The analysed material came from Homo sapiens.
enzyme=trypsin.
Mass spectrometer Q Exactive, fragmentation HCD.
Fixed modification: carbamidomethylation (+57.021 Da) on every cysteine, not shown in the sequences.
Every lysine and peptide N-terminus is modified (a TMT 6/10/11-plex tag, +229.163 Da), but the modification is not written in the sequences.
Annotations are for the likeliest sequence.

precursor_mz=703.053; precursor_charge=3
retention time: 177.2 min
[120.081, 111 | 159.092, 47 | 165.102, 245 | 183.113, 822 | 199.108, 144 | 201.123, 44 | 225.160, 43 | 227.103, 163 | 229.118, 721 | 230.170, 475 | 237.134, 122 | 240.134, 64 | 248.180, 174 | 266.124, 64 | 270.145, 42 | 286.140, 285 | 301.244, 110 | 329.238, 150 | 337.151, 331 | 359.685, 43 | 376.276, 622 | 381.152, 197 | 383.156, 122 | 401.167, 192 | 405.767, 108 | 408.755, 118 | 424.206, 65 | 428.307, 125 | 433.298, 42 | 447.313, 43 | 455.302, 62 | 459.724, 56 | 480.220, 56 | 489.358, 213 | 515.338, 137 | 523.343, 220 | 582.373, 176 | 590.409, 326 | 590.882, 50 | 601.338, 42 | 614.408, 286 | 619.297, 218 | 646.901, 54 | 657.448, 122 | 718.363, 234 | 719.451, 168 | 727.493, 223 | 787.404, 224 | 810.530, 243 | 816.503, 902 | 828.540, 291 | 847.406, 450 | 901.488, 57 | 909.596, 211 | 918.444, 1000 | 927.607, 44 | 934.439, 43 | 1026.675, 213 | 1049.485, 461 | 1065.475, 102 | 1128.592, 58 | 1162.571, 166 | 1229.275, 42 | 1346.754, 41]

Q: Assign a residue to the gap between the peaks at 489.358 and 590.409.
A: That is a gap of 101.051, so it matches threonine (T) (residue mass 101.048).

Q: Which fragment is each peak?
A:
ion	m/z
b6	918.444
y5	816.503
y1	376.276
intact tag	230.170
b5	847.406
y3	590.409
b4	718.363
b3	619.297
y2	489.358
y4	719.451
y5++	408.755
b7	1065.475

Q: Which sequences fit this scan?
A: MEEVEAM[Oxidation]LLPETLK
Probability: 99%

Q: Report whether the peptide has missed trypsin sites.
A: No.

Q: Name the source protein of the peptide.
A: Alpha-1-antichymotrypsin (SERPINA3, P01011), residues 284 to 297.

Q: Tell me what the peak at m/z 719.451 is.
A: That peak, m/z 719.451, is y4: the last 4 residues (ETLK), charge 1+.